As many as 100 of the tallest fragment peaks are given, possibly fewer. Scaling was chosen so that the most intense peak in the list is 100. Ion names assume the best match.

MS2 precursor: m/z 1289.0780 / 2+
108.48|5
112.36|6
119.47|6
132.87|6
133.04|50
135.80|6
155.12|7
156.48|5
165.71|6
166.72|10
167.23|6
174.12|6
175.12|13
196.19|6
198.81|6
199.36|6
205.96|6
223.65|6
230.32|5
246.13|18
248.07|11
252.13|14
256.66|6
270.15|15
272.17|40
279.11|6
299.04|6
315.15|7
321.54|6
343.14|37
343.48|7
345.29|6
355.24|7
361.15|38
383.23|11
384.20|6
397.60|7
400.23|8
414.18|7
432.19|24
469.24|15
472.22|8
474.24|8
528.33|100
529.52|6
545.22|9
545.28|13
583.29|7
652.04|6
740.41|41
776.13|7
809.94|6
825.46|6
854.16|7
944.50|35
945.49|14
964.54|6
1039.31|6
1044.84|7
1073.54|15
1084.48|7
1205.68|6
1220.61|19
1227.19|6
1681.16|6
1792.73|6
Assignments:
175.12,y1 +R
272.17,y2 +P
400.23,y3 +Q
528.33,y4 +K
740.41,y6 +PD
944.50,y8 +GF
1073.54,y9 +E
1220.61,y10 +F
361.15,b3 +LSC(+57.02)
474.24,b4 +I
545.28,b5 +A
343.14,b3-H2O
248.07,int SC(+57.02)
432.19,int SC(+57.02)IA
469.24,int PDKQ
133.04,immonium C(cam)
Matches:
1) LSC(+57.02)IAMMC(+57.02)NEFFEGFPDKQPR (confidence 99%)
Mods: carbamidomethylation on C3 and carbamidomethylation on C8
Elemental formula: C112H169N29O33S4
Bonds covered: 11 of 20
Source protein: Protein S100-A4 (S100A4, P26447)
Species: Homo sapiens

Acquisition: Sample source (organism): Homo sapiens. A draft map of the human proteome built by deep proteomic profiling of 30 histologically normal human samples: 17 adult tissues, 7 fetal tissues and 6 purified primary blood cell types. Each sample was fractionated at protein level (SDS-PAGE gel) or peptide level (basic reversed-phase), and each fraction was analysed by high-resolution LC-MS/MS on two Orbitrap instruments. Sample conditions: clinical group: histologically normal; time: adult; material: CD8+ T cells; extract: basic reversed-phase peptide fractionation; method: basic reversed-phase fractionation, LTQ Orbitrap Velos; fraction: 11. The spectra were recorded with HCD fragmentation.